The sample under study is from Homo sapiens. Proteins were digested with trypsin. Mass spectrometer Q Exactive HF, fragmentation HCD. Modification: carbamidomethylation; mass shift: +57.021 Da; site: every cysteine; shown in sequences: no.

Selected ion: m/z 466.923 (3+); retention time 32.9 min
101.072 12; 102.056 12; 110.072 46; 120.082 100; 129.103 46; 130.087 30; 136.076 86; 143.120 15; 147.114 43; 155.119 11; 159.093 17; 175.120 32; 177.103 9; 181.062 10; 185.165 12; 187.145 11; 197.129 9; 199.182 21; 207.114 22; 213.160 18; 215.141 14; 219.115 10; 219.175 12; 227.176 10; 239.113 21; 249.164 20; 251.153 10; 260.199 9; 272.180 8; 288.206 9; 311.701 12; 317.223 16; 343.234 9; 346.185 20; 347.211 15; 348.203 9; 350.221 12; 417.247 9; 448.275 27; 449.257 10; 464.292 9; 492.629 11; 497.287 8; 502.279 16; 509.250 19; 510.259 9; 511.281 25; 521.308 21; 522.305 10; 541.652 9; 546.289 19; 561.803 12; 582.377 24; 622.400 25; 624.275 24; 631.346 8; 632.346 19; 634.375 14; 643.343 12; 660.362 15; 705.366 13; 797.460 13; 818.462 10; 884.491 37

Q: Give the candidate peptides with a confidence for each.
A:
#1 LYTHSYLGFGLK - 99%

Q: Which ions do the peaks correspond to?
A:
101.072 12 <unassigned>; 102.056 12 <unassigned>; 110.072 46 <H immonium>; 120.082 100 <F immonium>; 129.103 46 <y1-18>; 130.087 30 <y1-17>; 136.076 86 <Y immonium>; 143.120 15 <unassigned>; 147.114 43 <y1>; 155.119 11 <unassigned>; 159.093 17 <unassigned>; 175.120 32 <unassigned>; 177.103 9 <unassigned>; 181.062 10 <unassigned>; 185.165 12 <unassigned>; 187.145 11 <unassigned>; 197.129 9 <unassigned>; 199.182 21 <unassigned>; 207.114 22 <unassigned>; 213.160 18 <unassigned>; 215.141 14 <unassigned>; 219.115 10 <unassigned>; 219.175 12 <unassigned>; 227.176 10 <unassigned>; 239.113 21 <unassigned>; 249.164 20 <a2>; 251.153 10 <unassigned>; 260.199 9 <y2>; 272.180 8 <unassigned>; 288.206 9 <unassigned>; 311.701 12 <unassigned>; 317.223 16 <y3>; 343.234 9 <unassigned>; 346.185 20 <unassigned>; 347.211 15 <unassigned>; 348.203 9 <unassigned>; 350.221 12 <unassigned>; 417.247 9 <unassigned>; 448.275 27 <unassigned>; 449.257 10 <unassigned>; 464.292 9 <y4>; 492.629 11 <unassigned>; 497.287 8 <unassigned>; 502.279 16 <y9-18^2>; 509.250 19 <unassigned>; 510.259 9 <unassigned>; 511.281 25 <y9^2>; 521.308 21 <y5>; 522.305 10 <unassigned>; 541.652 9 <unassigned>; 546.289 19 <unassigned>; 561.803 12 <y10^2>; 582.377 24 <unassigned>; 622.400 25 <unassigned>; 624.275 24 <unassigned>; 631.346 8 <unassigned>; 632.346 19 <unassigned>; 634.375 14 <unassigned>; 643.343 12 <y11^2>; 660.362 15 <unassigned>; 705.366 13 <unassigned>; 797.460 13 <y7>; 818.462 10 <unassigned>; 884.491 37 <y8>

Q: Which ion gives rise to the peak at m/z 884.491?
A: The signal at m/z 884.491 corresponds to y8, namely the last 8 residues (SYLGFGLK), charge 1+.

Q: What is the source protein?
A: Nucleoside diphosphate phosphatase ENTPD5 (ENTPD5, O75356), residues 237 to 248.

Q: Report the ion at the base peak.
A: m/z 120.082 is F immonium: the immonium ion of phenylalanine.